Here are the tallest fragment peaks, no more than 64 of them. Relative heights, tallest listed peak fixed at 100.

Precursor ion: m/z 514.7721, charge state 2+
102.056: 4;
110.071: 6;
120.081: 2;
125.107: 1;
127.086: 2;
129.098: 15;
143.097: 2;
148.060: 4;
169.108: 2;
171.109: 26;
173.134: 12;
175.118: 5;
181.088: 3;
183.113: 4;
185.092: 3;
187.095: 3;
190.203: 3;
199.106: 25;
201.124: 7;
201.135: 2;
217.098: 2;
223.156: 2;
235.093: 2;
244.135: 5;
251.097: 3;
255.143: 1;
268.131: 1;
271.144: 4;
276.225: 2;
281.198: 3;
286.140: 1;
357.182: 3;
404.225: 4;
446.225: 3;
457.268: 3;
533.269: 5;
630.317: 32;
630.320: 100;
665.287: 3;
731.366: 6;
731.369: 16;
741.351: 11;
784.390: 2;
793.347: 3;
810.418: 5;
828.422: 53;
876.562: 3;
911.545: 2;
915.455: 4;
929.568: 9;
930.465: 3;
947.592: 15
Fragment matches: y5 (630.32) | y7 (828.42) | internal PT (199.11) | y6 (731.37) | b2 (201.12) | y1 (175.12) | y4 (533.27) | y7-H2O (810.42) | y8 (915.46) | b2-H2O (183.11) | imm E (102.06) | y3 (404.23) | y6-H2O++ (357.18) | internal SP (185.09) | internal SPT (286.14) | internal SPT-H2O (268.13)
Best candidate: LSPTPEQTR
Confidence in the match: very strong, 99%
Modified residues: none
Formula: C43H73N13O16
Theoretical neutral mass: 1027.5298 Da
Share of listed intensity explained: 54%
Measured neutral mass: 1027.530 Da

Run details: Proteins were digested with trypsin.